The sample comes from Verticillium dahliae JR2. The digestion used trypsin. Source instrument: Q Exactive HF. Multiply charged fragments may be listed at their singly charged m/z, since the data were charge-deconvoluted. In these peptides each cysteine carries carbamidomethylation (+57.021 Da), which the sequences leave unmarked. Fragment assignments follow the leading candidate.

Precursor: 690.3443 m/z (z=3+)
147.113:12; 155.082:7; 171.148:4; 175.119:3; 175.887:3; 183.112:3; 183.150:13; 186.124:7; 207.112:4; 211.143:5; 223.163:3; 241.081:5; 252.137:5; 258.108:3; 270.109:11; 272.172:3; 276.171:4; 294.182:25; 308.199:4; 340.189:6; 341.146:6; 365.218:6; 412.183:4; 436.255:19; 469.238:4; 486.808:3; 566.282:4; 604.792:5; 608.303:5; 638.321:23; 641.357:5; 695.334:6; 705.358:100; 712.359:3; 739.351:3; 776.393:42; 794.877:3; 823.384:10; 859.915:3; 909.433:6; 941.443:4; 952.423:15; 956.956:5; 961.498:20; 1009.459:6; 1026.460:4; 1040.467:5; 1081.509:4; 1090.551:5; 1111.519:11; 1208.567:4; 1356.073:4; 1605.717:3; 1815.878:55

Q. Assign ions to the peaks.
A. {"y1+": 147.113, "internal GP": 155.082, "y3++": 183.112, "internal PL-CO": 183.150, "internal GK": 186.124, "internal PL": 211.143, "internal EQ": 258.108, "internal PGD": 270.109, "y2-H2O+": 276.171, "y2+": 294.182, "internal PPL": 308.199, "internal PLE": 340.189, "internal APGD": 341.146, "y3+": 365.218, "internal PGDAA": 412.183, "y4+": 436.255, "internal PPLEE": 566.282, "y6+": 608.303, "b12-H2O++": 638.321, "y7+": 705.358, "y8+": 776.393, "y16++": 859.915, "y18++": 956.956, "y11+": 1090.551, "y17+": 1815.878}

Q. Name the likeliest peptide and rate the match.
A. VGPPLEEEQEGKAPGDAAFK (0.99)